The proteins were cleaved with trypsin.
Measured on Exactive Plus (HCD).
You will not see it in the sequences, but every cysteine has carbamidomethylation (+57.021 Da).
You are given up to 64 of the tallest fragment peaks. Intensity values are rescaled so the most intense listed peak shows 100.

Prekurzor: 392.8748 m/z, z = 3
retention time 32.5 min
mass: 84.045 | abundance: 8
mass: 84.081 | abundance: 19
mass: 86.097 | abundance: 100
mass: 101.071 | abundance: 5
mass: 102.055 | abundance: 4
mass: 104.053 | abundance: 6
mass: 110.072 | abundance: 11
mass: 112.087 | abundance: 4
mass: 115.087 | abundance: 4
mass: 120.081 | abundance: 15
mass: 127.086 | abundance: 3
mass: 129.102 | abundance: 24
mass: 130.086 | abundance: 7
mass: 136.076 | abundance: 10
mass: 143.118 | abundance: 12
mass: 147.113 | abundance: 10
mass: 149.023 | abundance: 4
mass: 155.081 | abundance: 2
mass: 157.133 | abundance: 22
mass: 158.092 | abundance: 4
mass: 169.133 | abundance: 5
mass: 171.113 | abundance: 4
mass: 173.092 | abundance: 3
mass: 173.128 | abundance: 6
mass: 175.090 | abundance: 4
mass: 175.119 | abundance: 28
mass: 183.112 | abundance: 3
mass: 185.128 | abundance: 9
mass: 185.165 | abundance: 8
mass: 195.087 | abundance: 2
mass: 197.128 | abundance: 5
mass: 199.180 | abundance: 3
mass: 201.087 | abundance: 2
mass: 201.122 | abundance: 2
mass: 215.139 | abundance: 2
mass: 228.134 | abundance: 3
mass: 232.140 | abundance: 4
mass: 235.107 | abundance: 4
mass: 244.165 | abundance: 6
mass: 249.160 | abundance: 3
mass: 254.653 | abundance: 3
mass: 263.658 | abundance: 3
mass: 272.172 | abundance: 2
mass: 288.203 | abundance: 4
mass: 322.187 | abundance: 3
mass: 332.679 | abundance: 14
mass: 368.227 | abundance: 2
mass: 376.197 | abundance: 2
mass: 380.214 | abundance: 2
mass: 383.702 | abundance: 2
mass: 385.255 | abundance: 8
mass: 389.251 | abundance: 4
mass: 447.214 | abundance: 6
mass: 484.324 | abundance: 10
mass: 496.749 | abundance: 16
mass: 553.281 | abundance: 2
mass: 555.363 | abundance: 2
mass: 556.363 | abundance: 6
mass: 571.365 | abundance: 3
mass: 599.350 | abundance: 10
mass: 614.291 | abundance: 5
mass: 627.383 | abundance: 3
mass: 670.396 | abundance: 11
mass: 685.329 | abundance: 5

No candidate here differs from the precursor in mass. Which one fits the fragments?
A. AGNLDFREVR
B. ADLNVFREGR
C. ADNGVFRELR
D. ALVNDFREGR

D.

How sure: confident, 99%
What each peak is: {"Imm-E-H2O": 84.045, "Imm-L/I": 86.097, "Imm-E": 102.055, "Imm-R-NH3": 112.087, "Imm-F": 120.081, "a2": 157.133, "y1-NH3": 158.092, "y1": 175.119, "b2": 185.128, "y2": 232.140, "y5^2+": 332.679, "y7^2+": 447.214, "y8^2+": 496.749}